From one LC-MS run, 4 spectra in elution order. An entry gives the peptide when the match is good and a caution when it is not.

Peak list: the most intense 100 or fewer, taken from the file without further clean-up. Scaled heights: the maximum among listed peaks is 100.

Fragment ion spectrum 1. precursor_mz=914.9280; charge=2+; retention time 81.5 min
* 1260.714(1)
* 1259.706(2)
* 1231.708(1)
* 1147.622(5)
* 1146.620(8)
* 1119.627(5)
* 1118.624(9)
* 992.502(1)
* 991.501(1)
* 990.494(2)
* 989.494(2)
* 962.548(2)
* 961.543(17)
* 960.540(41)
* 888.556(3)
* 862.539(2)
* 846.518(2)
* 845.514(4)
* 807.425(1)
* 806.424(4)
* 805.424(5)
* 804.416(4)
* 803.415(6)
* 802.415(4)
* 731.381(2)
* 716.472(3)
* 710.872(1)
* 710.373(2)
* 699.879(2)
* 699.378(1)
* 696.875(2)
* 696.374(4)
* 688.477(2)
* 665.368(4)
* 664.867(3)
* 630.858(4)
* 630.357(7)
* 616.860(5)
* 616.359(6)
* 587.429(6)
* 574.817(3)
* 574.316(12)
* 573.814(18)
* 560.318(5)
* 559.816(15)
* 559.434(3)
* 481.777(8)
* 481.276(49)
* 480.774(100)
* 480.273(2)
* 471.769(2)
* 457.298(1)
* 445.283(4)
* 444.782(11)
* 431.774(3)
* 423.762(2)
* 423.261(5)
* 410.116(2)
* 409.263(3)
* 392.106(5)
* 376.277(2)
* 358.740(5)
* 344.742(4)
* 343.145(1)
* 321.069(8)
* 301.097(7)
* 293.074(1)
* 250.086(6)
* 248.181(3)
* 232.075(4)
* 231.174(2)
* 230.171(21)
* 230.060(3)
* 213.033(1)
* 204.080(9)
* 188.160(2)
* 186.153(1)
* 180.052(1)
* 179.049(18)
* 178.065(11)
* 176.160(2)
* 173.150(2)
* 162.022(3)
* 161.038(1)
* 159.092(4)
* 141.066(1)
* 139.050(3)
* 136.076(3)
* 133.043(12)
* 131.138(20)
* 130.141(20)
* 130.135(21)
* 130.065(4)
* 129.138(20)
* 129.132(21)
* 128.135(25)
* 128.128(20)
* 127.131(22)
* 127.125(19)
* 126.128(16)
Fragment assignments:
ion	m/z
reporter	126.128
reporter	127.125
reporter	127.131
reporter	128.128
reporter	128.135
reporter	129.132
reporter	129.138
reporter	130.135
reporter	130.141
reporter	131.138
C(cam) immonium	133.043
W immonium	159.092
y1-H2O	161.038
y1	179.049
y1 isotope	180.052
tag ion	230.171
tag ion isotope	231.174
y2-H2O	232.075
y2	250.086
y3-H2O	392.106
y3	410.116
a1	559.434
b5 2+	573.814
b5 2+ isotope	574.316
b5 2+ 2nd isotope	574.817
b1	587.429
b6 2+	630.357
b6 2+ isotope	630.858
a2	688.477
b7 2+	710.373
b7 2+ isotope	710.872
b2	716.472
b3	845.514
b3 isotope	846.518
b4	960.540
b4 isotope	961.543
b4 2nd isotope	962.548
a5	1118.624
a5 isotope	1119.627
b5	1146.620
b5 isotope	1147.622
a6	1231.708
b6	1259.706
b6 isotope	1260.714
First choice: (+229.16)-K(+229.16)EEDWIC(+57.02)C(+57.02)AC(+57.02)
Confidence: confident
Also possible: nothing close
Elemental formula: C71[13C]8H123N17[15N]2O24S3
Matched intensity: 56%
From protein: Myelin-associated oligodendrocyte basic protein (Mobp, Q9D2P8)
Peptide ends: one end was not made by the enzyme

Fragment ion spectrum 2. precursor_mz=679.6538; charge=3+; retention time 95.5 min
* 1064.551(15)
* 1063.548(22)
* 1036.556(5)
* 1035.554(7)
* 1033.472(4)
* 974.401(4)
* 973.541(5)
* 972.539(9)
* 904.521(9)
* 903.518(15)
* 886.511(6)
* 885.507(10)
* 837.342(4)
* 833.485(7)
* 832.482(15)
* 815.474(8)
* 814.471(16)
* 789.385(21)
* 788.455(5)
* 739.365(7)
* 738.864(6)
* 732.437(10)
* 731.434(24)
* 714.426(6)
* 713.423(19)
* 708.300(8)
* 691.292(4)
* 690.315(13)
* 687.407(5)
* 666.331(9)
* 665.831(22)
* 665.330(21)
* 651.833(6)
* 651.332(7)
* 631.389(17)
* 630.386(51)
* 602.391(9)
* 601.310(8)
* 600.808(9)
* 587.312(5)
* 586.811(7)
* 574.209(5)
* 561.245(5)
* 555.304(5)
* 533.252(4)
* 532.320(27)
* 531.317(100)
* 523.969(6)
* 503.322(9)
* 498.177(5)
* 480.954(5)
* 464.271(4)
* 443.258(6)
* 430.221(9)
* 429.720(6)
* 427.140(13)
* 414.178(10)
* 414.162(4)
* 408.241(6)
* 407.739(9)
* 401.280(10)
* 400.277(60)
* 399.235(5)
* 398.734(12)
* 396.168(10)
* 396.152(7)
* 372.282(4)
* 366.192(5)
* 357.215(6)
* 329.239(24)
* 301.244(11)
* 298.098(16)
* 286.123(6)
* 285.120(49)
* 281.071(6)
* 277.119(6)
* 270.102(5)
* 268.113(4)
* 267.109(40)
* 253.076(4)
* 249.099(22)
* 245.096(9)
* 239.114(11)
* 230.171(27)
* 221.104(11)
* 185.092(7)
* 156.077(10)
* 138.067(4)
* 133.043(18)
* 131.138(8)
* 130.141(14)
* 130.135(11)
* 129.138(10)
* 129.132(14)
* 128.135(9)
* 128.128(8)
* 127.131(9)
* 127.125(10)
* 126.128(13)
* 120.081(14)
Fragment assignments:
ion	m/z
F immonium	120.081
reporter	126.128
reporter	127.125
reporter	127.131
reporter	128.128
reporter	128.135
reporter	129.132
reporter	129.138
reporter	130.135
reporter	130.141
reporter	131.138
C(cam) immonium	133.043
tag ion	230.171
y2-H2O	267.109
y2-H2O isotope	268.113
int C(+57.02)H-CO	270.102
int EF	277.119
y2	285.120
y2 isotope	286.123
int C(+57.02)H	298.098
a1	301.244
b1	329.239
a2	372.282
y3-H2O	396.152
int HEF-H2O	396.168
b2	400.277
b2 isotope	401.280
y3	414.162
int HEF	414.178
int C(+57.02)HE	427.140
int AC(+57.02)HE	498.177
a3	503.322
b3	531.317
b3 isotope	532.320
int HEFF	561.245
int C(+57.02)HEF	574.209
b9 2+	600.808
b9 2+ isotope	601.310
a4	602.391
b4	630.386
b4 isotope	631.389
b10 2+	665.330
b10 2+ isotope	665.831
b10 2+ 2nd isotope	666.331
y5	708.300
b5-H2O	713.423
b5-H2O isotope	714.426
b5	731.434
b5 isotope	732.437
b11 2+	738.864
b11 2+ isotope	739.365
b6-H2O	814.471
b6-H2O isotope	815.474
b6	832.482
b6 isotope	833.485
y6	837.342
b7-H2O	885.507
b7-H2O isotope	886.511
b7	903.518
b7 isotope	904.521
y7	974.401
a8	1035.554
a8 isotope	1036.556
b8	1063.548
b8 isotope	1064.551
First choice: (+229.16)-VAMVTTAC(+57.02)HEFFEHE
Confidence: confident
Also possible: nothing close
Elemental formula: C87[13C]4H134N21[15N]O27S2
Matched intensity: 79%
From protein: Protein S100-B (S100b, P50114)
Peptide ends: one end was not made by the enzyme

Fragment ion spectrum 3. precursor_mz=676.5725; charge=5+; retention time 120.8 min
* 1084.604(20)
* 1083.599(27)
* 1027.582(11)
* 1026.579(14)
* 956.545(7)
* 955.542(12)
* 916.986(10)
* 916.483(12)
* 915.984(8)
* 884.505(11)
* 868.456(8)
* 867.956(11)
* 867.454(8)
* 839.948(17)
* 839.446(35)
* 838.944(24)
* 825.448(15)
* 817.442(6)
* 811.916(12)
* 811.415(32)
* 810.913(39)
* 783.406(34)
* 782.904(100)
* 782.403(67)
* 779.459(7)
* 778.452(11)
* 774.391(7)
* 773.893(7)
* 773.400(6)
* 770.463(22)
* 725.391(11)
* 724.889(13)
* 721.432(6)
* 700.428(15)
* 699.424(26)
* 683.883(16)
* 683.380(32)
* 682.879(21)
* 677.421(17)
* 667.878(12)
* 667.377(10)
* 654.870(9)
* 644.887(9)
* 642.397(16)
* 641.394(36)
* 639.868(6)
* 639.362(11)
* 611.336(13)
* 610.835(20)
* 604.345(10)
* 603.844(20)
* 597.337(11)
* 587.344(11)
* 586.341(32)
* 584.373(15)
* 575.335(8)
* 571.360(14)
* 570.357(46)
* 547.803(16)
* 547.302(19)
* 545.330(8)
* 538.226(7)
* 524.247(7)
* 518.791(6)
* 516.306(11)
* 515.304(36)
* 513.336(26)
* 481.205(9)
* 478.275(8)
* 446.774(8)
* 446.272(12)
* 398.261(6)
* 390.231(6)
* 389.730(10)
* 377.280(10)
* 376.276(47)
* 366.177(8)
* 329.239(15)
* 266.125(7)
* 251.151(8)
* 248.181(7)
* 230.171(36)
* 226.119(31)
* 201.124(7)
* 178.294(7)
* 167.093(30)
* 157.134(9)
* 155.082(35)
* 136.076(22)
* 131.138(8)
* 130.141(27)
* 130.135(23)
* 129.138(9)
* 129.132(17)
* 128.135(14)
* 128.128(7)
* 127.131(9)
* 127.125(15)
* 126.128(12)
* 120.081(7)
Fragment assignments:
ion	m/z
reporter	126.128
reporter	127.125
reporter	127.131
reporter	128.128
reporter	128.135
reporter	129.132
reporter	129.138
reporter	130.135
reporter	130.141
reporter	131.138
int PG	155.082
int LS	201.124
int PGA	226.119
tag ion	230.171
int HL	251.151
int AH(+57.02)	266.125
b1	329.239
int HLD	366.177
y1	376.276
y1 isotope	377.280
y4 2+	389.730
y4 2+ isotope	390.231
y5 2+	446.272
y5 2+ isotope	446.774
int HLDD	481.205
b3	515.304
b3 isotope	516.306
y7 2+	547.302
y7 2+ isotope	547.803
y2	570.357
y2 isotope	571.360
b4	586.341
b4 isotope	587.344
y8 2+	603.844
y8 2+ isotope	604.345
b11 2+	610.835
b11 2+ isotope	611.336
y9 2+	639.362
y9 2+ isotope	639.868
y3	641.394
y3 isotope	642.397
b12 2+	667.377
b12 2+ isotope	667.878
y10 2+	682.879
y10 2+ isotope	683.380
y10 2+ 2nd isotope	683.883
b5	699.424
b5 isotope	700.428
b13 2+	724.889
b13 2+ isotope	725.391
b6	770.463
b14-H2O 2+	773.400
b14-NH3 2+	773.893
b14-NH3 2+ isotope	774.391
y4	778.452
y4 isotope	779.459
b14 2+	782.403
b14 2+ isotope	782.904
b14 2+ 2nd isotope	783.406
b15 2+	838.944
b15 2+ isotope	839.446
b15 2+ 2nd isotope	839.948
b7	884.505
b17 2+	915.984
b17 2+ isotope	916.483
b17 2+ 2nd isotope	916.986
b8	955.542
b8 isotope	956.545
b9	1026.579
b9 isotope	1027.582
b10	1083.599
b10 isotope	1084.604
First choice: (+229.16)-VADALANAAGHLDDLPGALSALSDLHAH(+57.02)K(+229.16)
Confidence: tentative
Also possible: (+229.16)-VADALANAAGHLDDLPGALSALSDLH(+57.02)AHK(+229.16) [doubtful]
Too few site-determining ions to place the modification firmly.

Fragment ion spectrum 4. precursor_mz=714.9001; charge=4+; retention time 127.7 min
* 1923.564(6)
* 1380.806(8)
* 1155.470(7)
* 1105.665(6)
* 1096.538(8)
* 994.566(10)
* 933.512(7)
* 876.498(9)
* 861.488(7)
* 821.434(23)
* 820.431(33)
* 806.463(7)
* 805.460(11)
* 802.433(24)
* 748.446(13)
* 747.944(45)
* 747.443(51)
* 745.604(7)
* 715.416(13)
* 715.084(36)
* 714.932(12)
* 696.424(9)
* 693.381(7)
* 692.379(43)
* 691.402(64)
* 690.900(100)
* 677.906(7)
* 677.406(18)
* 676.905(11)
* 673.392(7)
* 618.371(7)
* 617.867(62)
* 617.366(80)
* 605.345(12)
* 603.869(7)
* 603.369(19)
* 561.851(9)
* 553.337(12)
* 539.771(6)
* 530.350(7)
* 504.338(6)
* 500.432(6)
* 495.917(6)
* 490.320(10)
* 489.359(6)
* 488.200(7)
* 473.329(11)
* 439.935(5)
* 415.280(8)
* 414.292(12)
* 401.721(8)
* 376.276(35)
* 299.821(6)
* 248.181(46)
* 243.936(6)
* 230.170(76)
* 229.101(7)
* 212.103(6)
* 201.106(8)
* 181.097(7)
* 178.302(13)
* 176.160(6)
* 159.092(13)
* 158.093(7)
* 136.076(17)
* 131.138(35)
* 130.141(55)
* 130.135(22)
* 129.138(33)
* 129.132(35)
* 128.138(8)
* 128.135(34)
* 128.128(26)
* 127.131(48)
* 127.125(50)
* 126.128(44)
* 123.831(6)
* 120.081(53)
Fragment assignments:
ion	m/z
F immonium	120.081
reporter	126.128
reporter	127.125
reporter	127.131
reporter	128.128
reporter	128.135
reporter	128.138
reporter	129.132
reporter	129.138
reporter	130.135
reporter	130.141
reporter	131.138
int PM-CO	201.106
int PM	229.101
tag ion	230.170
y1	376.276
b3 2+	415.280
int PMMQ	488.200
y2	490.320
b5 2+	553.337
y3	605.345
b6 2+	617.366
b6 2+ isotope	617.867
b6 2+ 2nd isotope	618.371
b7 2+	690.900
b7 2+ isotope	691.402
y4	692.379
y4 isotope	693.381
b8 2+	747.443
b8 2+ isotope	747.944
b8 2+ 2nd isotope	748.446
y5	805.460
y5 isotope	806.463
b10 2+	861.488
y6	876.498
b5	1105.665
First choice: (+229.16)-K(+229.16)IEFEQFLPMMQAISN(+0.98)NK(+229.16)
Confidence: fairly confident
Also possible: (+229.16)-K(+229.16)IEFEQFLPMMQAISNN(+0.98)K(+229.16) [doubtful]
Too few site-determining ions to place the modification firmly.
Elemental formula: C121[13C]12H213N26[15N]3O35S2
Matched intensity: 70%
From protein: Myosin light chain 1/3, skeletal muscle isoform (Myl1, P05977)

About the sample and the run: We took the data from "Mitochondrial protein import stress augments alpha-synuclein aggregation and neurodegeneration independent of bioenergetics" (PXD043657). Sample organism: Mus musculus. Sample details: material: spinal cord, Triton X-100 insoluble fraction; extract: 0.5% Triton X-100 insoluble fraction. The proteins had been digested by trypsin. What were the spectra measured on? Orbitrap Fusion Lumos.